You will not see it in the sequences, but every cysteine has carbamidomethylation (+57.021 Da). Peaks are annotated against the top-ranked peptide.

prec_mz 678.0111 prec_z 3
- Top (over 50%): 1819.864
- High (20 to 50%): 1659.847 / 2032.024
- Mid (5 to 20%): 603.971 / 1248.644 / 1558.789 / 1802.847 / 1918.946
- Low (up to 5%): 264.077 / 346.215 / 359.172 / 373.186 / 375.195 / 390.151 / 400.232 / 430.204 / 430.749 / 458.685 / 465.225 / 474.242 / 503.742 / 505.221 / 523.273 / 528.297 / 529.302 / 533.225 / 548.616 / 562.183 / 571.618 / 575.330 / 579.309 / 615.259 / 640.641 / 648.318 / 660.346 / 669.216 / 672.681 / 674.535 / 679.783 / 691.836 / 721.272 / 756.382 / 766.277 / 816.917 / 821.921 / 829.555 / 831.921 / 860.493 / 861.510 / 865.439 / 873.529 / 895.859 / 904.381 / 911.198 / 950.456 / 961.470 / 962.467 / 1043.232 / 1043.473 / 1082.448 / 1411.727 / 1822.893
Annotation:
860.49 y7+
430.75 y7++
1248.64 y11+
1411.73 y12+ +Y
1558.79 y13+ +F
1659.85 y14+ +T
1819.86 y15+ +C
1918.95 y16+ +V
373.19 b3+ +IVC
474.24 b4+ +T
691.84 b12++
865.44 b15++ +YAL
821.92 y14-NH3++
1802.85 y15-NH3+
2032.02 p+
505.22 int FYGH
First choice: IVCTFYGHHGPIYALQR
How sure: 0.99
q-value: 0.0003
Protein: Dynein axonemal intermediate chain 2 (Dnai2, A2AC93)
Location: 356-372
Protein's organism: Mus musculus
Precursor neutral mass: 2031.011 Da
Order not shown by the fragments: G7-G10, P11-I12, Y13-L15, Q16-R17

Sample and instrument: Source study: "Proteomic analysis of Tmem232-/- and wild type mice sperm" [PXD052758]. Sampled organism(s): Mus musculus. The sample: material: sperm from caudal epididymis; time: 8 weeks old; multiplexed genotypes: Tmem232 knockout and wild type. Protein cleavage by trypsin. Note that the instrument was timsTOF Pro. Note that fragments of known charge are reported as if singly charged.